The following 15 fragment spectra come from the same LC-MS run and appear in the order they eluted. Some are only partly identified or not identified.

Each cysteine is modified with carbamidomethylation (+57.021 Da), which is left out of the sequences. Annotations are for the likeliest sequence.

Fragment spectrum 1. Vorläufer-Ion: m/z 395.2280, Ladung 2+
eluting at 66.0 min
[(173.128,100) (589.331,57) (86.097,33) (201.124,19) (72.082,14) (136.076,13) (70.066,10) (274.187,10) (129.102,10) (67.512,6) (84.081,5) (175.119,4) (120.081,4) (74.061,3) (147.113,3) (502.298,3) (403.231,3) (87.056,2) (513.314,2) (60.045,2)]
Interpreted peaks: 175.119 is y(1) +R, 274.187 is y(2) +V, 403.231 is y(3) +E, 502.298 is y(4) +V, 589.331 is y(5) +S, 201.124 is b(2) +SI, 60.045 is a(1), 173.128 is a(2), 72.082 is V immonium, 86.097 is L/I immonium
Peptide call: SISVEVR (0.50); SLSVEVR (0.50)

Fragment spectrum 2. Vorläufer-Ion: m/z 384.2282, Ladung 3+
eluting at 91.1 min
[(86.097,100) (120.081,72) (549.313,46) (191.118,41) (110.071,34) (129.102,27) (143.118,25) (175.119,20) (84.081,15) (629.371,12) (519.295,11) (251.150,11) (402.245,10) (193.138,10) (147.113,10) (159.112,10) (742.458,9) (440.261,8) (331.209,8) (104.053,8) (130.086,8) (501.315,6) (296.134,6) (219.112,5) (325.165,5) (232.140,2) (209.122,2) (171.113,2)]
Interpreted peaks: 175.119 is y(1) +R, 232.140 is y(2) +G, 331.209 is y(3) +V, 501.315 is y(5) +GL, 629.371 is y(6) +Q, 742.458 is y(7) +L, 440.261 is y(8)(2+) +H, 519.295 is y(10)(2+) +GT, 171.113 is b(2) +LG, 143.118 is a(2), 251.150 is int. HL, 296.134 is int. GTH, 86.097 is L/I immonium, 110.071 is H immonium
Peptide call: LGTHLQGLVGR (0.99)
PTMs: none
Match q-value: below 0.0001

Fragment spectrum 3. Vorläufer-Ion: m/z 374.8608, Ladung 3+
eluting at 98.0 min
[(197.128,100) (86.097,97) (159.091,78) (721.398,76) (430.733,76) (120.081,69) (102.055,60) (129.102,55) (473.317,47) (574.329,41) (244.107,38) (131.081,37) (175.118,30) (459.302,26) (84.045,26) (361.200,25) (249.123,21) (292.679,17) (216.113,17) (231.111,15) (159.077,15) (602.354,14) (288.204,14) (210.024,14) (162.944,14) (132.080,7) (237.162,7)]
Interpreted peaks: 175.118 is y(1) +R, 459.302 is y(4) +GVK, 574.329 is y(5) +D, 721.398 is y(6) +F, 361.200 is y(6)(2+), 159.077 is b(2) +AS, 131.081 is a(2), 120.081 is F immonium, 159.091 is W immonium
Peptide call: ASGWFDGVKR (0.99)
PTMs: none
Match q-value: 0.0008

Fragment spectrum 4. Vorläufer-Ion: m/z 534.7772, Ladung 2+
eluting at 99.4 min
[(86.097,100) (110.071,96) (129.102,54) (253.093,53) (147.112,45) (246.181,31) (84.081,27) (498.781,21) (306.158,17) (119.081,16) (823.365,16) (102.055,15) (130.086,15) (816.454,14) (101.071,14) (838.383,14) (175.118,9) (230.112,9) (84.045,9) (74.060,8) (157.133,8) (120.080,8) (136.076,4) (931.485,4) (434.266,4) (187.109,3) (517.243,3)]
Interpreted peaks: 147.112 is y(1) +K, 246.181 is y(2) +V, 816.454 is y(7), 931.485 is y(8) +D, 253.093 is b(2) +HD, 823.365 is b(7), 129.102 is y(1)-18, 130.086 is y(1)-17, 84.045 is E-18 immonium, 84.081 is K-17 immonium, 86.097 is L/I immonium, 102.055 is E immonium, 110.071 is H immonium
Peptide call: HDWALAEVK (0.99)
PTMs: none
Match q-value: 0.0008

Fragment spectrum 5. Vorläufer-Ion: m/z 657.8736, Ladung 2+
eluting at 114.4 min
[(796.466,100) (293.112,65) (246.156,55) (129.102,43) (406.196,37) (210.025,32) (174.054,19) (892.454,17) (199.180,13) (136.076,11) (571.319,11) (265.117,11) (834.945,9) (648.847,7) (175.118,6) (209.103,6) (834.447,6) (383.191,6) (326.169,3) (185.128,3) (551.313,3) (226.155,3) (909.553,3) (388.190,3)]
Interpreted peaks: 175.118 is y(1) +R, 246.156 is y(2) +A, 571.319 is y(5) +PLD, 796.466 is y(7) +PK, 909.553 is y(8) +I, 293.112 is b(2) +EY, 406.196 is b(3) +I, 388.190 is b(3)-18, 265.117 is a(2), 226.155 is int. PK, 326.169 is int. PLD, 136.076 is Y immonium
Peptide call: EYIIPKPLDAR (0.99)
PTMs: none
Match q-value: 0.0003

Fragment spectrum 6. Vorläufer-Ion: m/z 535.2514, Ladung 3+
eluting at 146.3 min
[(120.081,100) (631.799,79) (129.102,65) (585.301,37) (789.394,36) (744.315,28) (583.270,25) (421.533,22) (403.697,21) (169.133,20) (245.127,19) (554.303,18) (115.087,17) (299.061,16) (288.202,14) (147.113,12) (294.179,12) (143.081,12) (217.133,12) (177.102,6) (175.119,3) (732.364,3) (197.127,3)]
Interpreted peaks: 147.113 is y(1) +K, 294.179 is y(2) +F, 585.301 is y(5) +GSF, 732.364 is y(6) +F, 789.394 is y(7) +G, 143.081 is b(2) +AA, 744.315 is b(7), 129.102 is y(1)-18, 115.087 is a(2), 120.081 is F immonium
Peptide call: AAEKDNDAGFGSFFK (0.99)
PTMs: none
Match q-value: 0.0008

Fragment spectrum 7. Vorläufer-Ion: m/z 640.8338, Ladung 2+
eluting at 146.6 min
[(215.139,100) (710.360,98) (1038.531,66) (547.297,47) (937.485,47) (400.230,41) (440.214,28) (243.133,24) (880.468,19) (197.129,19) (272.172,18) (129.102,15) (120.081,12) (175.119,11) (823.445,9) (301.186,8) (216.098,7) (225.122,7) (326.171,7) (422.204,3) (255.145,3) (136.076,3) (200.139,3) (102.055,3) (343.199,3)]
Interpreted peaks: 175.119 is y(1) +R, 272.172 is y(2) +P, 400.230 is y(4) +GA, 547.297 is y(5) +F, 710.360 is y(6) +Y, 823.445 is y(7) +I, 880.468 is y(8) +G, 937.485 is y(9) +G, 1038.531 is y(10) +T, 243.133 is b(2) +EL, 255.145 is y(2)-17, 225.122 is b(2)-18, 326.171 is b(3)-18, 440.214 is b(5)-18, 102.055 is a(1), 215.139 is a(2), 216.098 is int. TGG, 120.081 is F immonium, 136.076 is Y immonium
Peptide call: ELTGGIYFGAPR (0.99)
PTMs: none
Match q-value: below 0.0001

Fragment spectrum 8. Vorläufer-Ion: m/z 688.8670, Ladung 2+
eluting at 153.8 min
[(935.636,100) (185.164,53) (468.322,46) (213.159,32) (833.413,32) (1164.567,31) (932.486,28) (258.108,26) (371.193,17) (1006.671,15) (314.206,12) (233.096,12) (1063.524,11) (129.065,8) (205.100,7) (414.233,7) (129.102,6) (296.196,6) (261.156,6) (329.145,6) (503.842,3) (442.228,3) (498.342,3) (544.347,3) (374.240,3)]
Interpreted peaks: 261.156 is y(2) +NK, 374.240 is y(3) +L, 544.347 is y(5) +GL, 833.413 is y(7) +CE, 932.486 is y(8) +V, 1063.524 is y(9) +M, 1164.567 is y(10) +T, 213.159 is b(2) +VL, 314.206 is b(3) +T, 129.102 is y(1)-18, 296.196 is b(3)-18, 185.164 is a(2), 205.100 is int. TM-28, 233.096 is int. TM
Peptide call: VLTMVCEGLLNK (0.99)
PTMs: only the fixed ones
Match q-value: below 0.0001
Likely co-fragmented peptide: GAELAPLVKPLLR (2+), giving 129.065 is b(2), 258.108 is b(3), 371.193 is b(4), 442.228 is b(5), 498.342 is y(4), 935.636 is y(8), 1006.671 is y(9)

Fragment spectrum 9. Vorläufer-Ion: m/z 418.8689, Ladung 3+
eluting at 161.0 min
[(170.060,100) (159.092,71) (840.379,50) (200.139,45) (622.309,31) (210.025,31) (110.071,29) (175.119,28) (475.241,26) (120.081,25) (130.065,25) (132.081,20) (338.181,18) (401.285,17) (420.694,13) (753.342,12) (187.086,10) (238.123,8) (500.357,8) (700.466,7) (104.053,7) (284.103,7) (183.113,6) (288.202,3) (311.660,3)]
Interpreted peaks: 175.119 is y(1) +R, 338.181 is y(2) +Y, 475.241 is y(3) +H, 238.123 is y(3)(2+), 622.309 is y(4) +F, 311.660 is y(4)(2+), 753.342 is y(5) +M, 840.379 is y(6) +S, 420.694 is y(6)(2+), 284.103 is b(2)-17, 104.053 is M immonium, 110.071 is H immonium, 120.081 is F immonium, 159.092 is W immonium
Peptide call: WNISMFHYR selected as M+1 (0.90)
PTMs: none

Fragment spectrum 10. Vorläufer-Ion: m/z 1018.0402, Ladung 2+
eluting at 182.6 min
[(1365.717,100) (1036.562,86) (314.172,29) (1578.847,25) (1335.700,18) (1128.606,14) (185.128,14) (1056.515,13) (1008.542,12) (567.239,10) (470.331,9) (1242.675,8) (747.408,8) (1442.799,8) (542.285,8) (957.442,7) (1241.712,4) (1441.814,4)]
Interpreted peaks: 957.442 is y(8), 1056.515 is y(9) +V, 1365.717 is y(12) +PVL, 747.408 is y(13)(2+) +K, 185.128 is b(2) +LA, 314.172 is b(3) +E, 542.285 is b(5) +LD, 1441.814 is b(13)
Peptide call: LAELDKPVLVSEFQFGSR (0.90)
PTMs: none
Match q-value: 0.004

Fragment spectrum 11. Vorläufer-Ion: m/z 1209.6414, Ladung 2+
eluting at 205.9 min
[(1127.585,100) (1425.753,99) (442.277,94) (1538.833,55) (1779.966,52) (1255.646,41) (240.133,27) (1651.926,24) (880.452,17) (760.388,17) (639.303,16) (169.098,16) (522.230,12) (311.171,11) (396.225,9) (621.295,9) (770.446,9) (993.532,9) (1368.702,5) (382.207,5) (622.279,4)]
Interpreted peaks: 442.277 is y(4), 770.446 is y(8), 1127.585 is y(11) +PME, 1255.646 is y(12) +Q, 1425.753 is y(14) +GL, 1538.833 is y(15) +I, 1651.926 is y(16) +I, 1779.966 is y(17) +Q, 639.303 is b(6), 880.452 is b(8) +QI, 993.532 is b(9) +I, 522.230 is b(5)-18, 621.295 is b(6)-18, 622.279 is b(6)-17, 169.098 is int. PA, 382.207 is int. NPAV, 396.225 is int. PAVQ
Peptide call: EQNPAVQIIGLQPMEGSAIPGIR (0.90)
PTMs: none
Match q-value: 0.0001

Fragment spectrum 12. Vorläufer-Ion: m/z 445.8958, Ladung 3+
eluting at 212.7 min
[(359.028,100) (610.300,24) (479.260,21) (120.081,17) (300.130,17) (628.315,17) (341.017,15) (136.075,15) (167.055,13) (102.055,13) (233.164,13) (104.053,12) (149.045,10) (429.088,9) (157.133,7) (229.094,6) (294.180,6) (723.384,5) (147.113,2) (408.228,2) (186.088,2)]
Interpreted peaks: 147.113 is y(1) +K, 294.180 is y(2) +F, 408.228 is y(3) +N, 479.260 is y(4) +A, 610.300 is y(5) +M, 723.384 is y(6) +L, 229.094 is b(3) +NGG, 300.130 is b(4) +A, 186.088 is int. GGA, 102.055 is E immonium, 104.053 is M immonium, 120.081 is F immonium
Peptide call: NGGAIAELMANFK (0.98)
PTMs: none
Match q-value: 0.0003

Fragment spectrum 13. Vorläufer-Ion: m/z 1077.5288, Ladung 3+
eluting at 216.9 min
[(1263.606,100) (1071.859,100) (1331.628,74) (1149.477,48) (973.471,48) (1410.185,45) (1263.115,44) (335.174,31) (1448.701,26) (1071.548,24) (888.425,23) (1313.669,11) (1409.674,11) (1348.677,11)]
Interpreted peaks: 335.174 is y(3) +MGK, 1263.115 is y(22)(2+), 1331.628 is y(23)(2+) +H, 1409.674 is y(25)(2+) +GV, 1263.606 is b(22)(2+), 1348.677 is b(24)(2+) +VA, 1448.701 is b(26)(2+) +AE, 1313.669 is y(12)-17, 1071.859 is prec-17(3+)
Peptide call: ALEVGVHCFNVESTDELERLQVVAAEMGK (0.60); none of these (0.40)

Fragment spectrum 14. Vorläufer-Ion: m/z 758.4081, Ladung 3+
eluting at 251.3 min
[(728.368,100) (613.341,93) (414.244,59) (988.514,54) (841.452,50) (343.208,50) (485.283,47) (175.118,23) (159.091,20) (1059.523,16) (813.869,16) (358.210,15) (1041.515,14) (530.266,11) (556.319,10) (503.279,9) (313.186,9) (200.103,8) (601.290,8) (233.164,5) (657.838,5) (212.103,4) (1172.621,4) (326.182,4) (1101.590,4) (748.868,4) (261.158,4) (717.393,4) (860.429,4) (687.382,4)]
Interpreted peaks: 175.118 is y(1) +R, 343.208 is y(3) +PA, 414.244 is y(4) +A, 485.283 is y(5) +A, 556.319 is y(6) +A, 613.341 is y(7) +G, 728.368 is y(8) +D, 841.452 is y(9) +L, 988.514 is y(10) +F, 1101.590 is y(11) +L, 1059.523 is b(11), 1172.621 is b(12) +L, 326.182 is y(3)-17, 212.103 is b(3)-18, 1041.515 is b(11)-18, 200.103 is int. GAA, 233.164 is int. LF-28, 261.158 is int. LF
Peptide call: AASATSVQTLELLFLDGAAAPAR (0.99)
PTMs: none
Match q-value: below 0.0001

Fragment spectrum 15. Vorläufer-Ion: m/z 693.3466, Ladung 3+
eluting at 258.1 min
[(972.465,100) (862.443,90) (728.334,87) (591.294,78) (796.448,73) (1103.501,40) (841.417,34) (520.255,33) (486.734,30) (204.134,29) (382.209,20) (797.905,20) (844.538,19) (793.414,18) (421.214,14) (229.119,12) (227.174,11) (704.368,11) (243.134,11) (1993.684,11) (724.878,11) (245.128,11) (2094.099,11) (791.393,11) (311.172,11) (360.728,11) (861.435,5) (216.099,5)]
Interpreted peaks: 204.134 is y(2) +GK, 520.255 is y(5) +GQM, 591.294 is y(6) +A, 704.368 is y(7) +L, 862.443 is y(9) +AS, 728.334 is b(7), 841.417 is b(8) +L, 421.214 is b(8)(2+), 972.465 is b(9) +M, 486.734 is b(9)(2+), 1103.501 is b(10) +M, 216.099 is int. SAG, 229.119 is int. ID
Peptide call: HFSAGIDLMMLASLAGQMGK (0.99)
PTMs: none
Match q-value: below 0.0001

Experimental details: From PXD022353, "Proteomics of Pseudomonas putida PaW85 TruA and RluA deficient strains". Sample source (organism): Pseudomonas putida KT2440. The digestion used trypsin. The instrument used was LTQ Orbitrap XL.